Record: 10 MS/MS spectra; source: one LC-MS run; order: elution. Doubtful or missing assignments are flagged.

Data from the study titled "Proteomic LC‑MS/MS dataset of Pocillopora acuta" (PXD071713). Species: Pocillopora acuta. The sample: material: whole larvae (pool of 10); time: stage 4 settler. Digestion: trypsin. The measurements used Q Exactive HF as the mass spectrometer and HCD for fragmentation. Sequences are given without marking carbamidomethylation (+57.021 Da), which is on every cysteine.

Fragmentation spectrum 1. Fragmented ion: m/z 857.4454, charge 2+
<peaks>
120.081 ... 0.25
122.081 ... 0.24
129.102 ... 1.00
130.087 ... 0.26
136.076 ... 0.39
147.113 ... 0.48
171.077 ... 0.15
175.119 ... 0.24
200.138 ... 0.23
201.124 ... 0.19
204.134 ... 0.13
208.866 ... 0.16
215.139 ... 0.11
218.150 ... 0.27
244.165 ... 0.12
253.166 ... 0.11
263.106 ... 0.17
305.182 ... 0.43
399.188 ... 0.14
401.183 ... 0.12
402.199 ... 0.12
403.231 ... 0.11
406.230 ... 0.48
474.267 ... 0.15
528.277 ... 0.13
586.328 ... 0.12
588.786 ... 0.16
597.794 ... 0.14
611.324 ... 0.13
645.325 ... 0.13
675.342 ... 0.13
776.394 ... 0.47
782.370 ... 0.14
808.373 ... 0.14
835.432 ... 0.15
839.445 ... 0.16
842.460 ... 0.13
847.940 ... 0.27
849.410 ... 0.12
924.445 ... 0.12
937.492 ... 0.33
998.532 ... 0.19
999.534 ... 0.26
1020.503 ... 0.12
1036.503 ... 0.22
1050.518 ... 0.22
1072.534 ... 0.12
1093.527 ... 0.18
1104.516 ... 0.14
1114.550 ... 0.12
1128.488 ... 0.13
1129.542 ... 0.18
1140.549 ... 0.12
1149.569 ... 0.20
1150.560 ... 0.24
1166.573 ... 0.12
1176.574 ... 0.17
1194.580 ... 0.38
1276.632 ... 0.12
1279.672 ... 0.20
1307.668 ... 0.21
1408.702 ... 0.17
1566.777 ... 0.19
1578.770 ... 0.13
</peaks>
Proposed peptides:
1) LREEFTPYGTITSAK at M+1 0.99
Intensity explained: 59%
Interpreted peaks: 120.081: immonium F, 129.102: y1-H2O, 130.087: y1-NH3, 136.076: immonium Y, 147.113: y1, 200.138: y2-H2O, 201.124: y2-NH3, 215.139: int(TI), 218.150: y2, 253.166: b2-NH3, 305.182: y3, 406.230: y4, 528.277: b4, 588.786: b10-H2O^2, 597.794: b10^2, 645.325: b11-H2O^2, 675.342: b5, 776.394: b6, 847.940: parent-H2O^2, 937.492: y9, 1036.503: b8, 1093.527: b9, 1176.574: b10-H2O, 1194.580: b10, 1279.672: a11, 1307.668: b11, 1408.702: b12, 1566.777: b14

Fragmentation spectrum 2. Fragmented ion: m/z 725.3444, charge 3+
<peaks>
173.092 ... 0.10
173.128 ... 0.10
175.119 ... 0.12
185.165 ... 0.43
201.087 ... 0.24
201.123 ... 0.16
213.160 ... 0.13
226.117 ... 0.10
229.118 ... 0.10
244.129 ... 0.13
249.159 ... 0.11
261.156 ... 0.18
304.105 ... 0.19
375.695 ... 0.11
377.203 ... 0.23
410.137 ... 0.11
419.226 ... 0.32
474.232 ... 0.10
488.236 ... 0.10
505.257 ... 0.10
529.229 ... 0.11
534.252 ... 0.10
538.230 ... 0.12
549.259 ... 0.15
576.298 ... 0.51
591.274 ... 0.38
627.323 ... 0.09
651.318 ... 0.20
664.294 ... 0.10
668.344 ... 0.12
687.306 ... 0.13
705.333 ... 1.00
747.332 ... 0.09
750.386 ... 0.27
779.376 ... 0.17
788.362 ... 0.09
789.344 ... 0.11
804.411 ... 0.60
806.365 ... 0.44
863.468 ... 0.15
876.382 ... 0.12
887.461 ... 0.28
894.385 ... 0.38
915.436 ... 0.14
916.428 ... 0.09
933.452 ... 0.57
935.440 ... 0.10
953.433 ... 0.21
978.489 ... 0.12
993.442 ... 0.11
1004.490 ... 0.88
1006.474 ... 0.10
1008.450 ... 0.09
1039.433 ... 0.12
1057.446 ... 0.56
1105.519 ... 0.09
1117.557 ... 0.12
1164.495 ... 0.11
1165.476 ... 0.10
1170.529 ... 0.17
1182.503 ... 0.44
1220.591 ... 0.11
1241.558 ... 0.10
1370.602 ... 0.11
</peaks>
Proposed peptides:
1) VIKDFM(+15.99)IQGGDFTNGDGTGGK at M+1 0.98
Intensity explained: 31%
Source protein: peptidylprolyl isomerase (pdam_00014048, A0A3M6TUJ7)
Interpreted peaks: 173.092: y4-NH3^2, 185.165: a2, 213.160: b2, 244.129: y3-NH3, 261.156: y3, 375.695: b6^2, 410.137: int(DFM(+15.99)), 419.226: y5, 534.252: y6, 538.230: int(KDFM(+15.99)), 591.274: y7, 687.306: y8-H2O, 750.386: b6, 789.344: y9-NH3, 806.365: y9, 863.468: b7, 953.433: y10, 1164.495: y13-H2O, 1165.476: y13-NH3, 1182.503: y13, 1220.591: b11

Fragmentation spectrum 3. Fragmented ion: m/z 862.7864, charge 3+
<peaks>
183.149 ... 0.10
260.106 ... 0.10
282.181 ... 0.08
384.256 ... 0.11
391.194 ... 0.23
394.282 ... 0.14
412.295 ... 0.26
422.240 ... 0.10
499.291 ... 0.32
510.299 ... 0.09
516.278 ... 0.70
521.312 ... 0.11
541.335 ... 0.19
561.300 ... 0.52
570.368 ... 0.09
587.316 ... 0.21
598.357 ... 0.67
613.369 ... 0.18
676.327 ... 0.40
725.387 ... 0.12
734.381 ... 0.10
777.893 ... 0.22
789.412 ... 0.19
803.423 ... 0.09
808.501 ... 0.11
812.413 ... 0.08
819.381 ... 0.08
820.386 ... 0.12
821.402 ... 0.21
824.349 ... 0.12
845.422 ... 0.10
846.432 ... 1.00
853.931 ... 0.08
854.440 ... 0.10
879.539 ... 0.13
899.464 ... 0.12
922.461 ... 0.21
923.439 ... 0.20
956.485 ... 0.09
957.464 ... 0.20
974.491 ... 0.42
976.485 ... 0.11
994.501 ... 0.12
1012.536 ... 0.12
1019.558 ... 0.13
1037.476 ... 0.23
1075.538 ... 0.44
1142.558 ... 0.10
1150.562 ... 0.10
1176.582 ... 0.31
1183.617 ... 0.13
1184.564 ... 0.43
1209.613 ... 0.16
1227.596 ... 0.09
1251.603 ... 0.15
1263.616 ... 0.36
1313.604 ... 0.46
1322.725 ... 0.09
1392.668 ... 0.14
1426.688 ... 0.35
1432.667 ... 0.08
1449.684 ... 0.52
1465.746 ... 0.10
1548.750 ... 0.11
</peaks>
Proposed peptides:
1) VDKGVVPLAGTVGESTTQGLDGLSER at M+1 0.99
Intensity explained: 48%
Source protein: Fructose-bisphosphate aldolase (pdam_00014194, A0A3M6V532)
Interpreted peaks: 282.181: int(PLA), 391.194: y3, 499.291: b5, 510.299: b11-H2O^2, 561.300: y5, 598.357: b6, 676.327: y6, 789.412: y7, 808.501: b8, 846.432: y8, 956.485: y9-H2O, 957.464: y9-NH3, 974.491: y9, 994.501: y20^2, 1075.538: y10, 1176.582: y11, 1263.616: y12, 1322.725: b14, 1392.668: y13, 1432.667: y14-NH3, 1449.684: y14, 1548.750: y15

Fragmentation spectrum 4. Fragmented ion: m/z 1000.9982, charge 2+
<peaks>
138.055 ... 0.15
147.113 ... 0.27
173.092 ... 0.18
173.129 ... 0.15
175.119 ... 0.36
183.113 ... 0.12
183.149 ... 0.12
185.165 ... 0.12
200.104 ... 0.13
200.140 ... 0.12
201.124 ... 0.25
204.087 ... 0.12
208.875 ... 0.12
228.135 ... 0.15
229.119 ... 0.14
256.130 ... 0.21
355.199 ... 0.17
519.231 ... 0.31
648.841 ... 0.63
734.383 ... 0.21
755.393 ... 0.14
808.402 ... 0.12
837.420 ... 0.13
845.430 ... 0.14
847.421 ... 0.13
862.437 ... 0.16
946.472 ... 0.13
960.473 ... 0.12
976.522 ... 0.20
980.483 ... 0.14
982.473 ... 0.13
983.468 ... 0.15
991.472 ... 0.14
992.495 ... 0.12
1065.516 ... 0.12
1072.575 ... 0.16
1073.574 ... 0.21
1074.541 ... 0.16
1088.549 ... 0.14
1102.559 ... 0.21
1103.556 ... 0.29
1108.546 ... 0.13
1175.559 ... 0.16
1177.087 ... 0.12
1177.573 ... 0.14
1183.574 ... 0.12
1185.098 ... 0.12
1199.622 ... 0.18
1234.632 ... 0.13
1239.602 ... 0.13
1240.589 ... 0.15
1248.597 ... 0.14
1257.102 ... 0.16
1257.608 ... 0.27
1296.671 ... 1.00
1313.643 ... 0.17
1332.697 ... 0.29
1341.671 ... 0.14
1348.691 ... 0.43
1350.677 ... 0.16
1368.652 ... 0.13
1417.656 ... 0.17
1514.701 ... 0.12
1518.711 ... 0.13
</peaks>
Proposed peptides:
1) LAEDAGFPPGVVNTIPCSR at M+1 0.90
Intensity explained: 29%
Interpreted peaks: 175.119: y1, 519.231: y4, 648.841: y12^2, 847.421: y7, 946.472: y8, 1102.559: y10, 1103.556: y10 isotope, 1199.622: y11, 1296.671: y12, 1350.677: b14-H2O, 1368.652: b14

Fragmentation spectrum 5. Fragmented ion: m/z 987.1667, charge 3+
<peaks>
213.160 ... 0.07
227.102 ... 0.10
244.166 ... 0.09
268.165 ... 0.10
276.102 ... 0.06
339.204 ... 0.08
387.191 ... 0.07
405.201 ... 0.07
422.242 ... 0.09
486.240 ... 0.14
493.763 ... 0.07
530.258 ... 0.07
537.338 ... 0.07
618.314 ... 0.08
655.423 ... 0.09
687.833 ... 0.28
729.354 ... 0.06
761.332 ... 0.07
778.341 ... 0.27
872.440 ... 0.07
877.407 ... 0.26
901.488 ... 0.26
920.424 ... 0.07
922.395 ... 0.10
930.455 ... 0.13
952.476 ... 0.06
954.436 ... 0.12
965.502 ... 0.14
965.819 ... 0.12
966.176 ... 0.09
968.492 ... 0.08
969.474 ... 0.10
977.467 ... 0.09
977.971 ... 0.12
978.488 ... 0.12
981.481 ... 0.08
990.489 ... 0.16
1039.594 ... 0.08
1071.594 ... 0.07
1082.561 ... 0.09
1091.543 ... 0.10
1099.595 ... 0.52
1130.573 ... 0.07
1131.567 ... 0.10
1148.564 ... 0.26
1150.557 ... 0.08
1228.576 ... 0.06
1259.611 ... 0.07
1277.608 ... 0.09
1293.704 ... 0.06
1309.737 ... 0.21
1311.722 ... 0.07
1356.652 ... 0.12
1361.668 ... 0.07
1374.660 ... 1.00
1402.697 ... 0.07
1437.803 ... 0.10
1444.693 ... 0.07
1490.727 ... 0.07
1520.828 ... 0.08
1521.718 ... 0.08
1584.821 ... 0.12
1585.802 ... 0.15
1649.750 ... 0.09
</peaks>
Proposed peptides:
1) KATLQIGNCLPIGAM(+15.99)PEGTIVCNVEEK at M+1 0.99
Intensity explained: 71%
Interpreted peaks: 213.160: int(IV), 227.102: int(PE), 268.165: int(PIG), 276.102: int(GAM(+15.99)), 339.204: int(PIGA), 387.191: y3-H2O, 405.201: y3, 486.240: int(PIGAM(+15.99)), 493.763: b9^2, 618.314: y5, 655.423: b6, 687.833: y12^2, 778.341: y6, 877.407: y7, 930.455: y17^2, 965.502: parent-CH4SO^3, 968.492: b9-H2O, 969.474: b9-NH3, 977.971: y18-H2O^2, 978.488: y18-NH3^2, 990.489: y8, 1071.594: a10, 1082.561: b10-NH3, 1091.543: y9, 1099.595: b10, 1130.573: y10-H2O, 1131.567: y10-H2O isotope, 1148.564: y10, 1259.611: y11-H2O, 1277.608: y11, 1309.737: b12, 1356.652: y12-H2O, 1374.660: y12, 1437.803: b14, 1520.828: b15-CH4SO, 1521.718: y13, 1584.821: b15, 1649.750: y15

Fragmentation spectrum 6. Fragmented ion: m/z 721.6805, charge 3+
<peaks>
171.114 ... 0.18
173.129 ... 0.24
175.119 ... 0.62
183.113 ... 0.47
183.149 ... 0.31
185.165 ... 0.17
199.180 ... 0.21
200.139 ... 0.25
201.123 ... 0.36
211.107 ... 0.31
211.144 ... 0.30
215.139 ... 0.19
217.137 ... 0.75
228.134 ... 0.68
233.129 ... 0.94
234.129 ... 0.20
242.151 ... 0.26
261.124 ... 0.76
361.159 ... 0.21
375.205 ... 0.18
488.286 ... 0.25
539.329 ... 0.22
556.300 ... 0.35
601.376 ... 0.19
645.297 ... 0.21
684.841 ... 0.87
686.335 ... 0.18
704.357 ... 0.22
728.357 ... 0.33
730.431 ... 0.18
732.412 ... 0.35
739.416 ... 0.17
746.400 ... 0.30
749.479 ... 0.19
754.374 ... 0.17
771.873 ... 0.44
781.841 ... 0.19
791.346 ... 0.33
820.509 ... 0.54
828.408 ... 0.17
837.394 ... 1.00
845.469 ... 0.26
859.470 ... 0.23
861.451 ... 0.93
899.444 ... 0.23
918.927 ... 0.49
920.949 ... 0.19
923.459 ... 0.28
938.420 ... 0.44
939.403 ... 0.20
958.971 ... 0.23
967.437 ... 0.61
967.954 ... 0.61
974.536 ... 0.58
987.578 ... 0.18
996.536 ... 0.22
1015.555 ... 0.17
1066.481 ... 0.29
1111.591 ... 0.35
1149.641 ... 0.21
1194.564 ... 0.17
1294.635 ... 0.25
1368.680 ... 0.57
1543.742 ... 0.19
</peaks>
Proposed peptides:
1) INPYMSSPCHIEMILAER at M+2 0.99
Intensity explained: 42%
Source protein: Large ribosomal subunit protein uL22 (pdam_00000771, A0A3M6TVF2)
Interpreted peaks: 175.119: y1, 200.139: a2, 211.107: b2-NH3, 228.134: b2, 233.129: int(PY-CO), 261.124: int(PY), 375.205: y3, 488.286: y4, 556.300: y9^2, 601.376: y5, 684.841: y11^2, 728.357: y12^2, 732.412: y6, 771.873: y13^2, 861.451: y7, 918.927: y15^2, 974.536: y8, 1111.591: y9, 1368.680: y11

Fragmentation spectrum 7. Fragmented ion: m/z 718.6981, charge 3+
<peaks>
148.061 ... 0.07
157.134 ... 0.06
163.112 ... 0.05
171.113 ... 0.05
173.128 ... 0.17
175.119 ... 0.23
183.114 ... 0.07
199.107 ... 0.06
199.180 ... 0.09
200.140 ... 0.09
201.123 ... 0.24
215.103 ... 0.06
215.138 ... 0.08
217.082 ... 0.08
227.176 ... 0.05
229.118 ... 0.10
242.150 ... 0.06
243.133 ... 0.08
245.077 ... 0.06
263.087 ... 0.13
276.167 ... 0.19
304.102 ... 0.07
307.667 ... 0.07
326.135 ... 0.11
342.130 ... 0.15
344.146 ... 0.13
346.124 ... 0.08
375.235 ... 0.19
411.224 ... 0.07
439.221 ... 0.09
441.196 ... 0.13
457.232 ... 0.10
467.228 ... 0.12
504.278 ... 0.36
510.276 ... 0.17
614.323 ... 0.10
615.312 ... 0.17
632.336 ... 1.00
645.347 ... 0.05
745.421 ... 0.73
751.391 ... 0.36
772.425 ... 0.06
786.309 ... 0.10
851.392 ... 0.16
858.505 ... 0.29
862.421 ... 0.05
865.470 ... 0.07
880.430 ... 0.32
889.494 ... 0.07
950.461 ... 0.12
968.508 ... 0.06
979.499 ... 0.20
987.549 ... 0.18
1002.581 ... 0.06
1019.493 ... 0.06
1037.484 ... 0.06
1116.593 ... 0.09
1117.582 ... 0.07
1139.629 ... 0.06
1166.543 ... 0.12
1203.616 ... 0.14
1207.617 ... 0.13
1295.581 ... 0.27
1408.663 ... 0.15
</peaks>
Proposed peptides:
1) AKFYPEDVSEELIQEVTR at M+1 0.99
Intensity explained: 72%
Source protein: FERM domain-containing protein (PMEA_00008696, A0AAU9WPV4)
Interpreted peaks: 173.128: int(VT-CO), 175.119: y1, 183.114: b2-NH3, 199.180: int(LI-CO), 200.140: b2, 201.123: int(VT), 215.103: int(DV), 215.138: int(EL-CO), 217.082: int(SE), 227.176: int(LI), 229.118: int(EV), 242.150: int(IQ), 243.133: int(EL), 245.077: int(ED), 276.167: y2, 307.667: y5-H2O^2, 326.135: int(EDV-H2O), 342.130: int(PED), 344.146: int(EDV), 346.124: int(SEE), 375.235: y3, 441.196: int(PEDV), 504.278: y4, 510.276: b4, 614.323: y5-H2O, 615.312: y5-NH3, 632.336: y5, 745.421: y6, 851.392: b7, 858.505: y7, 950.461: b8, 987.549: y8, 1019.493: b9-H2O, 1116.593: y9, 1166.543: b10, 1203.616: y10, 1295.581: b11, 1408.663: b12

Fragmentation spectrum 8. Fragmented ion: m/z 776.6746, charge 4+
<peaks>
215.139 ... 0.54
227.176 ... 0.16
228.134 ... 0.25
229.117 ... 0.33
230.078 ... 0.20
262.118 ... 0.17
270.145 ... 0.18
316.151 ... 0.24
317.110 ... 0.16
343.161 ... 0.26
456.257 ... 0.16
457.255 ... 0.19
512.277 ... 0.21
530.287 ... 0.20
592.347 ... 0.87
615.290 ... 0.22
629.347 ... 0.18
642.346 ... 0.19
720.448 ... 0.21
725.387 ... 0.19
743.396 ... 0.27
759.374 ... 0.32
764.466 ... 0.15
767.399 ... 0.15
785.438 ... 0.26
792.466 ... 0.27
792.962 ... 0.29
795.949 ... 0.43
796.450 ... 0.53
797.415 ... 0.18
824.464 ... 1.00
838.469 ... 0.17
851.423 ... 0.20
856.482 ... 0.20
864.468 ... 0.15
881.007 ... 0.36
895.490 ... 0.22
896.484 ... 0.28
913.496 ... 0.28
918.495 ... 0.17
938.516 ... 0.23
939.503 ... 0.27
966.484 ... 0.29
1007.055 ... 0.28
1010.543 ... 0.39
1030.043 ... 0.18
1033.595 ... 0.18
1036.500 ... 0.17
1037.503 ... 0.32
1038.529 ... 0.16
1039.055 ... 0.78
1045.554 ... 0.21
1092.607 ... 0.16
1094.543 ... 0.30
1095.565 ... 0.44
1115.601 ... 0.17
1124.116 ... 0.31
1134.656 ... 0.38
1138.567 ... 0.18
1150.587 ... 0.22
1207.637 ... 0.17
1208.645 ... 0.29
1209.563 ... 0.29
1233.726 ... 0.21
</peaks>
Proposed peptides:
1) TITDVVNIGIGGSDLGPLM(+15.99)VTEALKPYGKK at M+1 0.95
Intensity explained: 61%
Interpreted peaks: 215.139: b2, 228.134: int(NI), 229.117: int(DL), 316.151: int(TDV), 317.110: int(GGSD), 512.277: b5-H2O, 530.287: b5, 592.347: y5, 629.347: b6, 720.448: y6, 725.387: b7-H2O, 743.396: b7, 792.466: y15-CH4SO^2, 792.962: y15-CH4SO^2 isotope, 795.949: y14^2, 796.450: y14^2 isotope, 824.464: y15^2, 838.469: b8-H2O, 856.482: b8, 881.007: y16^2, 895.490: b9-H2O, 896.484: b9-NH3, 913.496: b9, 938.516: y17^2, 1007.055: y20-CH4SO^2, 1010.543: y19^2, 1030.043: y20-H2O^2, 1033.595: y9, 1039.055: y20^2, 1115.601: y22-NH3^2, 1124.116: y22^2, 1134.656: y10, 1233.726: y11

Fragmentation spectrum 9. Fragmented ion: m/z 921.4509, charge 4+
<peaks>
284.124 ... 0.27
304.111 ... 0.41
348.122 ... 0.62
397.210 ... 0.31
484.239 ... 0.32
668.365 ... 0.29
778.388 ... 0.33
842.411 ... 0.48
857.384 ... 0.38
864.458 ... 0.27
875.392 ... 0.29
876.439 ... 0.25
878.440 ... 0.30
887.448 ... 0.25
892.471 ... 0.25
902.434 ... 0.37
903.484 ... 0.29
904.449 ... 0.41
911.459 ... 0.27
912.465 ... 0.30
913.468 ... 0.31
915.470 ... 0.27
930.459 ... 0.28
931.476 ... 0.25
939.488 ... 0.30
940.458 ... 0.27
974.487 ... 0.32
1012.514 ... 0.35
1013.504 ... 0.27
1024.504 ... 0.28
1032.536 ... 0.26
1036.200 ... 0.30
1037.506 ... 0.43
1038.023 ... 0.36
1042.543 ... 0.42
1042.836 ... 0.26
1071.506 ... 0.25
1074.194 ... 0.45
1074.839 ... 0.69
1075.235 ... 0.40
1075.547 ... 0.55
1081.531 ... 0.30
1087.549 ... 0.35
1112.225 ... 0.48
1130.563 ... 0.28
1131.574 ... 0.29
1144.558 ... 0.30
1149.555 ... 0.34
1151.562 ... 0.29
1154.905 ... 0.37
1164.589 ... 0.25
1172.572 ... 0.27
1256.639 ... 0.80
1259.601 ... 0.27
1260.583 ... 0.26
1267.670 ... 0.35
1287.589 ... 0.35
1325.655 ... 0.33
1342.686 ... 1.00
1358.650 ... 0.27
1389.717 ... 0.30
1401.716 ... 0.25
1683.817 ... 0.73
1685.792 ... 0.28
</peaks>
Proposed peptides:
1) AM(+15.99)ELDALANSHPIEVPVGHPGEIDEIFDAISYSK at M+2 0.80
2) AM(+15.99)ELDALAN(+0.98)SHPIEVPVGHPGEIDEIFDAISYSK at M+1 0.10
Interpreted peaks, assuming the first: 284.124: b3-CH4SO, 348.122: b3, 397.210: y3, 484.239: y4, 668.365: y6, 842.411: y15^2, 902.434: b17^2, 930.459: y8, 974.487: y27^3, 1037.506: y19^2, 1074.194: y30^3, 1151.562: y21^2, 1154.905: y32^3, 1172.572: y10, 1256.639: y23^2, 1287.589: y11, 1683.817: y15

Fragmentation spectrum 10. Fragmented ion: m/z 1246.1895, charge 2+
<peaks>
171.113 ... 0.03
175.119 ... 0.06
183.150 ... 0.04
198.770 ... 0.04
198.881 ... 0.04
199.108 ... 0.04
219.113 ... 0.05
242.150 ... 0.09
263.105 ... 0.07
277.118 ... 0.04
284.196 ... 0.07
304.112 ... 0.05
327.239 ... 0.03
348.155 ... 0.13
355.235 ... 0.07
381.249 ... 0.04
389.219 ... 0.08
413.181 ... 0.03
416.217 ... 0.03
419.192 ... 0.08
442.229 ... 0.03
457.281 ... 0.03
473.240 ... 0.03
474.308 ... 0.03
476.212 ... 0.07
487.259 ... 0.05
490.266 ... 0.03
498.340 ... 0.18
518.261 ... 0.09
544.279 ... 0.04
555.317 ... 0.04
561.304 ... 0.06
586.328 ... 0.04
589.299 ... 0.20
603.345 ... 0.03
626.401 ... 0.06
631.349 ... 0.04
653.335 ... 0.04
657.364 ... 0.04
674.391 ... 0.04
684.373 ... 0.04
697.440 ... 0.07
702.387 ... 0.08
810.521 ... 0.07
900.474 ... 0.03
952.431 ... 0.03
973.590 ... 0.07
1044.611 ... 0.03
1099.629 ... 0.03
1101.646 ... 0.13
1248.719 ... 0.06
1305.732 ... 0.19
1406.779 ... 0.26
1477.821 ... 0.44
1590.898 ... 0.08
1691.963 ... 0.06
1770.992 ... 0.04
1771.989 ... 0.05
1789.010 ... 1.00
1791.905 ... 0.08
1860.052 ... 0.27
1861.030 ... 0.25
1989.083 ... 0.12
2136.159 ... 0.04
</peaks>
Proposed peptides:
1) IGIAFEAPTIATGFGAYLAQPILR at M+1 0.99
Intensity explained: 73%
Interpreted peaks: 171.113: b2, 175.119: y1, 199.108: int(PT), 219.113: int(AF), 242.150: int(GIA), 277.118: int(FE), 284.196: b3, 327.239: a4, 348.155: int(AFE), 355.235: b4, 389.219: int(GIAF), 419.192: int(AFEA), 498.340: y4, 626.401: y5, 631.349: b6, 674.391: a7, 684.373: b7-H2O, 697.440: y6, 702.387: b7, 810.521: y7, 900.474: b9, 973.590: y8, 1044.611: y9, 1101.646: y10, 1248.719: y11, 1305.732: y12, 1406.779: y13, 1477.821: y14, 1590.898: y15, 1691.963: y16, 1770.992: y17-H2O, 1771.989: y17-NH3, 1789.010: y17, 1860.052: y18, 1989.083: y19, 2136.159: y20